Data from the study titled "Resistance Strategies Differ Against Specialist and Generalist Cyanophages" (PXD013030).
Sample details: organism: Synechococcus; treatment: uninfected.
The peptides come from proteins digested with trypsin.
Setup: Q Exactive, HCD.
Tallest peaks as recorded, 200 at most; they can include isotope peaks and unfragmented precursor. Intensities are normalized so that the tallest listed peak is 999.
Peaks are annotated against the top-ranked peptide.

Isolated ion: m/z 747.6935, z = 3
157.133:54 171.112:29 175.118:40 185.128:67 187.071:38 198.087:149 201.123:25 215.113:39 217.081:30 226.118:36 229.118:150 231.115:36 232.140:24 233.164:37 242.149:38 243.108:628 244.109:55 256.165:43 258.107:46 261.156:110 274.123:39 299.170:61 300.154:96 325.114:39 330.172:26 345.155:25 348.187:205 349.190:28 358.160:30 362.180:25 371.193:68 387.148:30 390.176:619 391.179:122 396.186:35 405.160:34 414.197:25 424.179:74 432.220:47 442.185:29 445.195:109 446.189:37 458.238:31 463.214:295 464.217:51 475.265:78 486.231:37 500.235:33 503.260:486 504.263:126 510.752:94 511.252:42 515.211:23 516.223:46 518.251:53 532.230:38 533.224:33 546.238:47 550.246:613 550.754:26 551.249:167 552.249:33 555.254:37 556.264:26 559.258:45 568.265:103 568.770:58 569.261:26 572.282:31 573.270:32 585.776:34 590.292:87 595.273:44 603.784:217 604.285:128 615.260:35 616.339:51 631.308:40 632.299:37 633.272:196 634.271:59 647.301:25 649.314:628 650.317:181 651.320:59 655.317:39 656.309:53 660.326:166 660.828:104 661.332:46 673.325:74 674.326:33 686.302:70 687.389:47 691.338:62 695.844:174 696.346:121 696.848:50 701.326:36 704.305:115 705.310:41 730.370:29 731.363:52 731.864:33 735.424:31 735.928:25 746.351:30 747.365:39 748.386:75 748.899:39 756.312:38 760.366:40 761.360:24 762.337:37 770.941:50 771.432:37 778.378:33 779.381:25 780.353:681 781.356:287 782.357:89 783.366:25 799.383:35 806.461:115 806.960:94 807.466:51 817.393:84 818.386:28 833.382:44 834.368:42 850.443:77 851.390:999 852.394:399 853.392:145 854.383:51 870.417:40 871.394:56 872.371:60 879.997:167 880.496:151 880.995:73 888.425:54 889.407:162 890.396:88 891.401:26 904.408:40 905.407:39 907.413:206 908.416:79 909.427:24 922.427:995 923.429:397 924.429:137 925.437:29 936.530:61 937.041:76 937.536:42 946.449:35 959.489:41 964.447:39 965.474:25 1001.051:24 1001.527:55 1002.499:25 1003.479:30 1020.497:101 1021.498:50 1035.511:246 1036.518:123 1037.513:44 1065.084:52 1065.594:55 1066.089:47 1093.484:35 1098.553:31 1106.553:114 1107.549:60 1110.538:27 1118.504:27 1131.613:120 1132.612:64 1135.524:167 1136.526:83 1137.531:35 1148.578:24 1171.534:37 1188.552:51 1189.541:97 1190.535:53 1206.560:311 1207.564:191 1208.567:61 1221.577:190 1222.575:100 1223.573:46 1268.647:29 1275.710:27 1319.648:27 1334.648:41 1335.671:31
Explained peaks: y2 +NK (261.156); y3 +S (348.187); y4 +D (463.214); y5 +S (550.246); y6 +V (649.314); y7 +M (780.353); y8 +A (851.390); y9 +A (922.427); y10 +L (1035.511); y11 +A (1106.553); y12 +D (1221.577); y13 +I (1334.648); b2 +[Carbamidomethyl]-GQ (243.108); b3 +F (390.176); b4 +I (503.260); b5 +S (590.292); b6 +T (691.338); b7 +S (778.378); b8 +E (907.413); b9 +I (1020.497); b10 +D (1135.524); b11 +A (1206.560); b12 +L (1319.648); y4-NH3 (446.189); y5-H2O (532.230); y5-NH3 (533.224); y6-H2O (631.308); y7-H2O (762.337); y8-H2O (833.382); y8-NH3 (834.368); y16-H2O(2+) (817.393); b4-NH3 (486.231); b5-H2O (572.282); b5-NH3 (573.270); b6-H2O (673.325); b7-H2O (760.366); b8-H2O (889.407); b9-NH3 (1003.479); b10-NH3 (1118.504); b11-H2O (1188.552); b11-NH3 (1189.541); a2 (215.113); a3 (362.180); a4 (475.265); internal AL-CO (157.133); internal AL (185.128); internal DA (187.071); internal IS (201.123); internal SE (217.081); internal ID (229.118); internal MV (231.115); internal ALA (256.165); internal AAM (274.123); internal IDA (300.154); internal EID (358.160); internal DALA (371.193); internal STSE (405.160); internal SEID (445.195); b2 iso1 (244.109); y3 iso1 (349.190); b3 iso1 (391.179); y4 iso1 (464.217); b4 iso1 (504.263); y5 iso1 (551.249); y5 iso2 (552.249); y6 iso1 (650.317); y6 iso2 (651.320); b6-H2O iso1 (674.326); b7 iso1 (779.381); y7 iso1 (781.356); y7 iso2 (782.357); y7 iso3 (783.366); y8 iso1 (852.394); y8 iso2 (853.392); b8 iso1 (908.416); b8 iso2 (909.427); y9 iso1 (923.429); y9 iso2 (924.429); y9 iso3 (925.437); b9 iso1 (1021.498); y10 iso1 (1036.518); y10 iso2 (1037.513); y11 iso1 (1107.549); b10 iso1 (1136.526); b10 iso2 (1137.531); b11-NH3 iso1 (1190.535); b11 iso1 (1207.564); b11 iso2 (1208.567); y12 iso1 (1222.575); y12 iso2 (1223.573)
Sequences that fit:
1. [Carbamidomethyl]-GQFISTSEIDALAAMVSDSNK (0.55)